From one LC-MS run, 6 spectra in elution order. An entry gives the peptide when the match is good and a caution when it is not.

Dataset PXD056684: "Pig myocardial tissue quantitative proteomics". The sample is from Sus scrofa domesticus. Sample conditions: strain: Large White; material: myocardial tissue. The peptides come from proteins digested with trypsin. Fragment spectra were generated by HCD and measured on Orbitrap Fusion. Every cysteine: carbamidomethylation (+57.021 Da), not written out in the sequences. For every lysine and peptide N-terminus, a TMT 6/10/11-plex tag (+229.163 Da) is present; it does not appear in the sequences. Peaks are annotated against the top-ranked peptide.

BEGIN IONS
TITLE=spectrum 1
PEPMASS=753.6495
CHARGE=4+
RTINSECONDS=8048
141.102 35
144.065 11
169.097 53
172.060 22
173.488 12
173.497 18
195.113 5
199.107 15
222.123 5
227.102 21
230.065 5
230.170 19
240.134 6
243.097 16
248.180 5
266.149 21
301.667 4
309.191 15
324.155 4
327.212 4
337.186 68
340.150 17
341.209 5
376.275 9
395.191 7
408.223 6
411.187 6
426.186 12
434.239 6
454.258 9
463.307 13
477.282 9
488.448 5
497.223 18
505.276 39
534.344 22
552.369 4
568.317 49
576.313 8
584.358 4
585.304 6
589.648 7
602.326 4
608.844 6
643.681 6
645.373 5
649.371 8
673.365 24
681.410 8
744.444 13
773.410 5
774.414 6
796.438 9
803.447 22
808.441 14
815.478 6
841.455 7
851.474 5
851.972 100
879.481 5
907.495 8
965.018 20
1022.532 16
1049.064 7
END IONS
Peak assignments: {"y5": 851.474, "b4": 602.326, "b5 +A": 673.365, "b6-H2O": 841.455, "a5": 645.373, "whole tag": 230.170}
First choice: DGLSAWELIELIGNGQFSKGM[Oxidation]DR as its M+1 isotope
Conf.: 0.25

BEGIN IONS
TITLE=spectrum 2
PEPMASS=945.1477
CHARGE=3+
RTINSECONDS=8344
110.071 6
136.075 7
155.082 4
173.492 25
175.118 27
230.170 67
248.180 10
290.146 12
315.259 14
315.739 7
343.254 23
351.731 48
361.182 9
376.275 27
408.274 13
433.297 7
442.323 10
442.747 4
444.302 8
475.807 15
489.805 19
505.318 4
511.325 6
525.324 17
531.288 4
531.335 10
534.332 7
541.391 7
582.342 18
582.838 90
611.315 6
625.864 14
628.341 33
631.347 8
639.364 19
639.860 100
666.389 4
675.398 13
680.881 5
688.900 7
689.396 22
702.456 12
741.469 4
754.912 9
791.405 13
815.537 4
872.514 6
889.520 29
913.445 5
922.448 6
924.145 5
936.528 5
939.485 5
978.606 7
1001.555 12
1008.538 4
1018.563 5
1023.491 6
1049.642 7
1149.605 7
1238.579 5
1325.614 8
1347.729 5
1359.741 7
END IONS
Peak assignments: {"y1 +R": 175.118, "y2 +D": 290.146, "y3 +A": 361.182, "y5 +GI": 531.288, "y6 +P": 628.341, "y7 +Y": 791.405, "y8 +M": 922.448, "y9 +T": 1023.491, "y12 +GGT": 1238.579, "y13 +S": 1325.614, "b2 +KD": 702.456, "b2^2": 351.731, "b3 +L": 815.537, "b3^2": 408.274, "b4 +Y": 978.606, "b4^2": 489.805, "b5 +A": 1049.642, "b5^2": 525.324, "b6^2 +N[Deamidated]": 582.838, "b7^2 +N": 639.860, "b8^2 +V": 689.396, "b9^2 +M": 754.912, "y6-NH3": 611.315, "b7-NH3^2": 631.347, "b8-NH3^2": 680.881, "int(PG)": 155.082, "Imm-Y": 136.075, "whole tag": 230.170}
First choice: KDLYAN[Deamidated]NVMSGGTTMYPGIADR
Conf.: 0.50
Next best: KDLYANN[Deamidated]VMSGGTTMYPGIADR (prob. 0.45)
Positional isomers that this scan does not fully resolve.

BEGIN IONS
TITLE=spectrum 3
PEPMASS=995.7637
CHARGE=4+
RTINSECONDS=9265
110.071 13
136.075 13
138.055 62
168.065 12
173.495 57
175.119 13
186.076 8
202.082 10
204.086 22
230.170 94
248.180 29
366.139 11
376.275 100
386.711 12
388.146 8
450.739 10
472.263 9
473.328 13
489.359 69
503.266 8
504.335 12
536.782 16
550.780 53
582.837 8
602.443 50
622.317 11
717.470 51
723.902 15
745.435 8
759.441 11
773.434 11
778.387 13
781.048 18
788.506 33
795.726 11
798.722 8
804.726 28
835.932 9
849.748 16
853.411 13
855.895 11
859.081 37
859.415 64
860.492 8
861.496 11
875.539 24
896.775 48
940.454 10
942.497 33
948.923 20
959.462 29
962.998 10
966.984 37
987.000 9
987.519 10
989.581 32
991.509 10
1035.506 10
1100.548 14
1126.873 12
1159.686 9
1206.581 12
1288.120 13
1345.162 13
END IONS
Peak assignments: {"y1 +K": 376.275, "y2 +L": 489.359, "y3 +L": 602.443, "y4 +D": 717.470, "y5 +A": 788.506, "y6 +S": 875.539, "y7 +N": 989.581, "y9 +GL": 1159.686, "b4^2": 386.711, "b5^2 +Q": 450.739, "b7 +AE": 1100.548, "b7^2": 550.780, "b27^3": 1126.873, "precursor-NH3^4": 991.509, "int(NSAD)": 388.146, "Imm-Y": 136.075, "whole tag": 230.170}
First choice: QREEQAEPDGTEDAD[Dehydrated]KSAYLM[Oxidation]GLNSADLLK
Conf.: 0.10
Next best: QREEQAEPD[Dehydrated]GTEDADKSAYLM[Oxidation]GLNSADLLK (prob. 0.10); QREEQAEPDGTED[Dehydrated]ADKSAYLM[Oxidation]GLNSADLLK (prob. 0.10); QREEQAEPDGTE[Dehydrated]DADKSAYLM[Oxidation]GLNSADLLK (prob. 0.05)
Positional isomers that this scan does not fully resolve.

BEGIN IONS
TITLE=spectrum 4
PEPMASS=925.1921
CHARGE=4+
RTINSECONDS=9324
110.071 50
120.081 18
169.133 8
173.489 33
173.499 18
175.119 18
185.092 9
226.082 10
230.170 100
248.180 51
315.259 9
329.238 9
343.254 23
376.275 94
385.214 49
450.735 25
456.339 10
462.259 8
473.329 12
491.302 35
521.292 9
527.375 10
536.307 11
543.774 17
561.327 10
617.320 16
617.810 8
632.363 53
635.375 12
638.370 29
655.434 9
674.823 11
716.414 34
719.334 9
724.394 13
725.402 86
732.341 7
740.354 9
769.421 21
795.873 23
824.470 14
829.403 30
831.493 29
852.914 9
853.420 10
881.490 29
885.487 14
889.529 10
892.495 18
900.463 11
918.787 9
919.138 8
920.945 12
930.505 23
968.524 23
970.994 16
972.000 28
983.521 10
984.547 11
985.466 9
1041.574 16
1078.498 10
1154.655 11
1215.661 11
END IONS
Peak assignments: none made
First choice: unidentified

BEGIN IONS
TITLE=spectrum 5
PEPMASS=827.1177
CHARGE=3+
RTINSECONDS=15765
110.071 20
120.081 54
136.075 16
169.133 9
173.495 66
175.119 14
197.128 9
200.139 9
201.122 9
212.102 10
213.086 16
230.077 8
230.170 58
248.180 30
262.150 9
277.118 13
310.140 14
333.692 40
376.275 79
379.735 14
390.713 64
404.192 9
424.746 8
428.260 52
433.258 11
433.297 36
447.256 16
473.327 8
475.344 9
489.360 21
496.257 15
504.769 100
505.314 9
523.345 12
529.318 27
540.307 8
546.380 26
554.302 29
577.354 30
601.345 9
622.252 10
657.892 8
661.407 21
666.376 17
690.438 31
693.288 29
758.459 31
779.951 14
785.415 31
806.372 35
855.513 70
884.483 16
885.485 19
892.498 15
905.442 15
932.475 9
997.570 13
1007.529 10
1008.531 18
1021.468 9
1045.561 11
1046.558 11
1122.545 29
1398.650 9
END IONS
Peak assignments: {"y1 +K": 376.275, "y2 +G": 433.297, "y3 +I": 546.380, "y4 +D": 661.407, "y5 +P": 758.459, "y5^2": 379.735, "y6 +P": 855.513, "y6^2": 428.260, "b3 +ALY": 577.354, "b4 +L": 690.438, "b6 +SD": 892.498, "b7 +N[Deamidated]": 1007.529, "b8 +D": 1122.545, "b10 +FE": 1398.650, "y12-H2O^2": 785.415, "int(PPD)": 310.140, "Imm-F": 120.081, "Imm-Y": 136.075, "whole tag": 230.170}
First choice: ALYLSDN[Deamidated]DFEILPPDIGK
Conf.: 0.99

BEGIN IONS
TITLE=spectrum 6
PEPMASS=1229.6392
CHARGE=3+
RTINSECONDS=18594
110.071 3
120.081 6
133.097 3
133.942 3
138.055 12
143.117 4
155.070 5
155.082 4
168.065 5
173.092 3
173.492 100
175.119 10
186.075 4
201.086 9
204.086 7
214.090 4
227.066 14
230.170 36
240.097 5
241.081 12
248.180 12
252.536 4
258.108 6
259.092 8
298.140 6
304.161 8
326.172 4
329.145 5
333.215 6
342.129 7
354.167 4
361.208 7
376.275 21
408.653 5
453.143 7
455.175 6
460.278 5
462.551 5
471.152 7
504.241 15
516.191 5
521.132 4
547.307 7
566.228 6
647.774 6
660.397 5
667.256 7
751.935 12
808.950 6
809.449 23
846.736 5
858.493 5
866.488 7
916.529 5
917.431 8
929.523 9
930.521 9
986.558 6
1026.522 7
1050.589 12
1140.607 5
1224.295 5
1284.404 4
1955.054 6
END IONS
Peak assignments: {"y1 +R": 175.119, "y2 +E": 304.161, "y4 +AE": 504.241, "y8": 917.431, "b1 +M": 361.208, "b2 +V": 460.278, "b3 +S": 547.307, "b4 +L": 660.397, "b9^2": 751.935, "b10^2 +D": 809.449, "b13^2 +LQL": 986.558, "b14^2 +Q": 1050.589, "a1": 333.215, "int(ADA)": 258.108, "int(QAE)": 329.145, "whole tag": 230.170}
First choice: MVSLLQEKN[Deamidated]DLQLQVQAEQDNLADAEER
Conf.: 0.80
Next best: MVSLLQ[Deamidated]EKNDLQLQVQAEQDNLADAEER (prob. 0.10)
Positional isomers that this scan does not fully resolve.